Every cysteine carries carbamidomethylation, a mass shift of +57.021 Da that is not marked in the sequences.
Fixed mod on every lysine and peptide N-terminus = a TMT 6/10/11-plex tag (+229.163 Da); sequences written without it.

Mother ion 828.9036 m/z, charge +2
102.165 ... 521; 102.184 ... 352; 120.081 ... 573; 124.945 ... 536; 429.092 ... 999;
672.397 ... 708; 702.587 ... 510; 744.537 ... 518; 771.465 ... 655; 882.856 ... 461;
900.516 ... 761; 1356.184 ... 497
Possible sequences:
1) QSNLVEM(ox)IFSED 90%
Elemental formula: C68[13C]4H114N15[15N]O26S | Matched intensity: 38% | Bonds covered: 3 of 11 | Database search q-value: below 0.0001 | From protein: Thioredoxin domain-containing protein 17 (Txndc17, B0K010) | Position in protein: 112-123 | Protein's organism: Rattus norvegicus | Order not shown by the fragments: Q1-L4, M7-D12
Peaks accounted for:
120.081: imm. F
672.397: b4
771.465: b5
900.516: b6

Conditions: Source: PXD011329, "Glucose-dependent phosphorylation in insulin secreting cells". The sample comes from Rattus norvegicus. Conditions of this sample: strain: INS-1E; material: cell lysate; medium: Krebs-Ringer bicarbonate HEPES buffer; multiplexed conditions: high glucose 16.7 mM and low glucose 2.5 mM at 5, 30 and 60 min. Peptides were produced with trypsin as the protease. These spectra were measured on LTQ Orbitrap Elite.